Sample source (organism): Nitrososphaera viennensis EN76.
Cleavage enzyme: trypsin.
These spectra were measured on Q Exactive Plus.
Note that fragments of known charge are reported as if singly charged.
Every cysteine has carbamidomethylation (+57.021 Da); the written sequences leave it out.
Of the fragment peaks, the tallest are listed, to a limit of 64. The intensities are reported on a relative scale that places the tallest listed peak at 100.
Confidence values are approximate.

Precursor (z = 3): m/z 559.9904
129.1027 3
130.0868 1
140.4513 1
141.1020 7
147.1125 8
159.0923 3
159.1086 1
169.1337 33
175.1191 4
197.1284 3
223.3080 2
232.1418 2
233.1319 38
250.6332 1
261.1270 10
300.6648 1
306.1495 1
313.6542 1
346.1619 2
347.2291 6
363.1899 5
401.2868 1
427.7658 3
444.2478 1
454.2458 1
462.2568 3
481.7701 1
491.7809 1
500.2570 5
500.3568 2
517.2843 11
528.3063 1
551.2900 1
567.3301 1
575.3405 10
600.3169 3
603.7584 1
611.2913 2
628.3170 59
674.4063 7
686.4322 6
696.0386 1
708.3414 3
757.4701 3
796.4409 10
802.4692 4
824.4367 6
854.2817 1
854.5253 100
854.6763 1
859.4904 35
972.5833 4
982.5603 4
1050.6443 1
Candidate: TRQNQPVPAWVIIR [almost certain]
PTMs: none; Error: +1.1 ppm; Intensity explained: 60%; Backbone bonds with an ion: 9 of 13; Protein: Large ribosomal subunit protein eL39 (rpl39e, A0A060HQ62); Position in protein: 17-30; Taxon: Nitrososphaera viennensis
Explained peaks: 159.0923 [immonium W], 169.1337 [internal PV-CO], 175.1191 [y1], 197.1284 [internal PV], 250.6332 [b4 2+], 306.1495 [b5-NH3 2+], 363.1899 [b6 2+], 401.2868 [y3], 427.7658 [y7 2+], 454.2458 [internal VPAW], 500.2570 [b4], 500.3568 [y4], 567.3301 [internal PAWVI], 600.3169 [a5], 611.2913 [b5-NH3], 628.3170 [b5], 686.4322 [y5], 708.3414 [b6-NH3], 757.4701 [y6], 796.4409 [a7], 824.4367 [b7], 854.5253 [y7], 1050.6443 [y9]